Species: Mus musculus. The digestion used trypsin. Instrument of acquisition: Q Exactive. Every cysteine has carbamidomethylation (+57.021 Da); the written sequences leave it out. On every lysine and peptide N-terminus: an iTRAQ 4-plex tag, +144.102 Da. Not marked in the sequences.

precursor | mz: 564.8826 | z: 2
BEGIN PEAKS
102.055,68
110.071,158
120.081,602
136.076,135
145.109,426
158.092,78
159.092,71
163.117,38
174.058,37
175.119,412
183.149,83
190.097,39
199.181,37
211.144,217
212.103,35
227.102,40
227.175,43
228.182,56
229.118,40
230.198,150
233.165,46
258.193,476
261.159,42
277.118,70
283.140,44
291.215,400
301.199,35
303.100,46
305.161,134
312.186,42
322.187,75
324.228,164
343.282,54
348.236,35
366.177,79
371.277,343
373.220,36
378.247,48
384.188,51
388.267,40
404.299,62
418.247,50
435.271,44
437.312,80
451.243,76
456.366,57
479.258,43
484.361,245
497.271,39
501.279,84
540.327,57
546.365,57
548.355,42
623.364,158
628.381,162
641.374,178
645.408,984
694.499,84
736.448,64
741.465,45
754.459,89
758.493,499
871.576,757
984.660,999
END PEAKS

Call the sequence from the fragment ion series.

The precursor, m/z 564.8826 with charge state 2+, has neutral mass 1127.751 Da.

y ladder, starting at 19.018 for water plus a proton, read from the C-terminus:
y1 175.119: +156.101 = R
y2 322.187: +147.068 = F
y3 435.271: +113.084 = L/I
y4 548.355: +113.084 = L/I
y5 645.408: +97.053 = P
y6 758.493: +113.085 = L/I
y7 871.576: +113.083 = L/I
The whole peptide (MH+) lies 257.18 above the last y ion, matching L/I with the terminal +144.10

The b ladder begins at 1.007 (a proton) and is read from the N-terminus:
b1 258.193: +257.186 = L/I with the terminal +144.10
b2 371.277: +113.084 = L/I
b3 484.361: +113.084 = L/I
b5 694.499: +210.138 = a gap consistent with L/I + P
From the last b ion to the whole peptide (MH+, less water): 416.25 = an unassigned stretch

For the matched peptide, LILPLIFR, the calculated mass is 1127.755 Da. These steps cannot tell L from I.

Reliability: very strong, 99%
Annotation:
y5	645.41
y7	871.58
immonium F	120.08
y6	758.49
b1	258.19
intact tag	145.11
y1	175.12
b2	371.28
b3	484.36
internal LP	211.14
internal ILP	324.23
y5-17	628.38
a1	230.20
y2-17	305.16
b5	694.50
internal LP-28	183.15
internal ILPL	437.31
y1-17	158.09
y2	322.19
a3	456.37
a2	343.28
y3-17	418.25
internal IF-28	233.17
y6-17	741.47
y3	435.27
internal IL	227.18
internal IF	261.16
y4	548.36
internal IL-28	199.18